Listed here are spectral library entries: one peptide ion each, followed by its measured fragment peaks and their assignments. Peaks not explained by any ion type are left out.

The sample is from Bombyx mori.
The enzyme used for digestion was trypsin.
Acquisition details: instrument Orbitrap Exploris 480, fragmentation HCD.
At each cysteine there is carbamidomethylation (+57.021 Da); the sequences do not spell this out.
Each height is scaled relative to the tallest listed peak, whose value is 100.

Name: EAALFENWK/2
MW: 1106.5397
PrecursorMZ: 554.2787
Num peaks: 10
120.081 100 imm(F)
129.102 19 y1-H2O
147.113 13 y1
159.092 12 imm(W)
173.092 21 a2
201.087 14 b2
333.193 12 y2
447.235 13 y3
576.277 12 y4
723.347 33 y5
Certainty: 0.99

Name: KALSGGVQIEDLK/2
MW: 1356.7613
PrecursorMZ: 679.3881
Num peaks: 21
147.113 100 y1
183.113 29 b2-NH3
200.139 29 b2
242.188 23 y2-H2O
243.134 29 internal IE
260.197 81 y2
295.213 28 b3-H2O
313.225 40 b3
358.161 28 internal IED
375.227 29 y3
504.268 33 y4
613.367 24 b7
617.356 22 y5
741.426 30 b8
745.402 21 y6
854.517 19 b9
958.527 47 y9
1045.554 90 y10
1098.578 54 b11
1158.633 59 y11
1229.681 45 y12
Certainty: 0.99

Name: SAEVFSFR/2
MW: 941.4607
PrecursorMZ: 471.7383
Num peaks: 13
102.055 36 imm(E)
120.081 76 imm(F)
131.082 100 a2
158.093 11 y1-NH3
159.077 74 b2
175.119 62 y1
201.124 38 internal EV-CO
229.118 19 internal EV
288.118 28 b3
409.220 30 y3
556.289 76 y4
655.358 55 y5
784.401 47 y6
Certainty: 0.99

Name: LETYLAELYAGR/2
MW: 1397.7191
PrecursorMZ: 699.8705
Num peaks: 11
175.119 29 y1
215.139 100 a2
232.141 80 y2
243.134 48 b2
326.173 19 b3-H2O
579.326 26 y5
708.369 37 y6
779.406 91 y7
892.491 61 y8
1055.562 31 y9
1156.606 48 y10
Certainty: 0.99